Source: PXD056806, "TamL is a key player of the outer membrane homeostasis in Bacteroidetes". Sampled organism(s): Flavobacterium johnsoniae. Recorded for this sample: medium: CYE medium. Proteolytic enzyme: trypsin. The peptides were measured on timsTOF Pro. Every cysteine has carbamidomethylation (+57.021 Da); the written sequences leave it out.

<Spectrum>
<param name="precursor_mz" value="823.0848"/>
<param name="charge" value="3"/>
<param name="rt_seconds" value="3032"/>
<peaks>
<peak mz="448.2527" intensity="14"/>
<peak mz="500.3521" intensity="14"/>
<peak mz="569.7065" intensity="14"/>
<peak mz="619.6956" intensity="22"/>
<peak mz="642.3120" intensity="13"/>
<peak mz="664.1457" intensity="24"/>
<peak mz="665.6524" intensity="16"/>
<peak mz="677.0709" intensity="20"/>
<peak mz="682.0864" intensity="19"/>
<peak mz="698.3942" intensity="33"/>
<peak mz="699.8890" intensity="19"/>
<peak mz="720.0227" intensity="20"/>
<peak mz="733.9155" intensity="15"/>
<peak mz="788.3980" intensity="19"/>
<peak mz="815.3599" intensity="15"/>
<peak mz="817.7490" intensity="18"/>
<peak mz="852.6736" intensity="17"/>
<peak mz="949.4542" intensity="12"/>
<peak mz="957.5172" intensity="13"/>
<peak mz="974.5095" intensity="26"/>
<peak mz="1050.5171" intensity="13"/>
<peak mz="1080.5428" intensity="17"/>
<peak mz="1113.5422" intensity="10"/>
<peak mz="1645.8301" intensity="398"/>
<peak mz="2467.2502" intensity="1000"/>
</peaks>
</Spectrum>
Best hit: YLNHNETEAPPKVEETDIVLR (prob. 90%)
PTMs: none
Molecular formula: C108H171N29O37
Calculated monoisotopic mass: 2466.2391 Da
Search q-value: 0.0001
Protein's organism: Flavobacterium johnsoniae
Observed mass: 2466.233 Da
Assignments: 2467.25 is precursor, 698.39 is y12^2+, 974.51 is y8, 733.92 is y13^2+, 500.35 is y4, 642.31 is b5